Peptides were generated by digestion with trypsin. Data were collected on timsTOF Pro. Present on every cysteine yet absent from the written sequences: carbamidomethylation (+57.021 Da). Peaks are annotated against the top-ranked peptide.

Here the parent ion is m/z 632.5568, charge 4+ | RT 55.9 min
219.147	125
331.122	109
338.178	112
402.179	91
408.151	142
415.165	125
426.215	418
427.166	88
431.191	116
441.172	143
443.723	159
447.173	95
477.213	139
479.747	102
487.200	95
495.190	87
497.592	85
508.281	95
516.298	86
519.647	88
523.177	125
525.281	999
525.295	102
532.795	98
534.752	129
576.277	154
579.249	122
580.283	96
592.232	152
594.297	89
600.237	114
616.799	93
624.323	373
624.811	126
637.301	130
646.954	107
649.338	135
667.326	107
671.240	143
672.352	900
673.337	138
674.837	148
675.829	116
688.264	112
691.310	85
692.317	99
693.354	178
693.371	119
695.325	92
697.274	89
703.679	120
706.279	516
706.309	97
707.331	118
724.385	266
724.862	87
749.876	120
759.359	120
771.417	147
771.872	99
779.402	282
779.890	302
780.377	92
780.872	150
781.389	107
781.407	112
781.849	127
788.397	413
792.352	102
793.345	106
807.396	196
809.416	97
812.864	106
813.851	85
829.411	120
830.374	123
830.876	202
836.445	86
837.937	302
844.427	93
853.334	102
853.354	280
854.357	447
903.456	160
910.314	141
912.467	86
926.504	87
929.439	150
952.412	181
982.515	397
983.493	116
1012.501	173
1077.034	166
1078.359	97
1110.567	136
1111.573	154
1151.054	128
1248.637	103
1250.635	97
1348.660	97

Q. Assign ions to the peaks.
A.
internal ESN	331.122
internal VTH	338.178
internal MFE	408.151
y3	426.215
b4-H2O	487.200
y4	525.295
b5	592.232
y11²⁺	624.323
y5	672.352
y12²⁺	674.837
b6-H2O	688.264
b6	706.279
y13²⁺	724.385
y6	771.417
y14-H2O²⁺	779.402
y14-NH3²⁺	779.890
y14²⁺	788.397
b14-NH3²⁺	793.345
y15-NH3²⁺	829.411
b15²⁺	830.374
b15²⁺ iso1	830.876
y15²⁺	837.937
b7	853.354
b8	952.412
y9	982.515
y10	1110.567
y10 iso1	1111.573
y12	1348.660

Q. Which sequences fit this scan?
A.
- PMFESNFVQVTHQGGPVFVNHR (prob. 99%)

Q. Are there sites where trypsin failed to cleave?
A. The peptide contains none.

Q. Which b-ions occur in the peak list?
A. b5, b6, b7, b8 and b15.